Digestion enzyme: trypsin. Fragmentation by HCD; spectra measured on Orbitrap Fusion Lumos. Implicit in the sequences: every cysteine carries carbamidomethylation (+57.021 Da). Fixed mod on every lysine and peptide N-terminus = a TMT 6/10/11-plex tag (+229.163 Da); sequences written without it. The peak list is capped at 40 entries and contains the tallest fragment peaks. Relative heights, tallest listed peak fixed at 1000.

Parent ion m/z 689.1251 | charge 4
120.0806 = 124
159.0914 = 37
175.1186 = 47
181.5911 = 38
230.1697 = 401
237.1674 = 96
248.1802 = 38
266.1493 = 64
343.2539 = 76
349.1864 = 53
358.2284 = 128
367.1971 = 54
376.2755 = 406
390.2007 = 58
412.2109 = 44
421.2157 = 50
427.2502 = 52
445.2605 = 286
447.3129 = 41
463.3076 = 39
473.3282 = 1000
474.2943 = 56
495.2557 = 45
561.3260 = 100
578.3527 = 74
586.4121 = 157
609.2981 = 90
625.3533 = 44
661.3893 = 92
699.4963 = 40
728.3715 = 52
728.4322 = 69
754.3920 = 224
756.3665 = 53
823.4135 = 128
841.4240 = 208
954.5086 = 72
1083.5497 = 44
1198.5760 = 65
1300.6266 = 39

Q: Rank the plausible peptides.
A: QSPPDSLEDTPPATQNFIIPK
P(correct): 99%

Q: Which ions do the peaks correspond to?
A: [(120.08, "imm(F)"), (230.17, "tag ion"), (237.17, "y2^2"), (266.15, "internal PPA"), (358.23, "b1"), (367.20, "internal TPPA"), (376.28, "y1"), (427.25, "b2-H2O"), (445.26, "b2"), (473.33, "y2"), (495.26, "internal PPATQ"), (586.41, "y3"), (609.30, "internal PPATQN"), (699.50, "y4"), (754.39, "b5"), (823.41, "b6-H2O"), (841.42, "b6"), (954.51, "b7"), (1083.55, "b8"), (1198.58, "b9")]

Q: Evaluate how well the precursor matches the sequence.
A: m/z calculated: 689.1245. Resulting error: +0.9 ppm.

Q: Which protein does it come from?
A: Serine/threonine-protein phosphatase 2A activator (A0A8D1GTG2), residues 55 to 75; number of other genes with the same peptide: 8.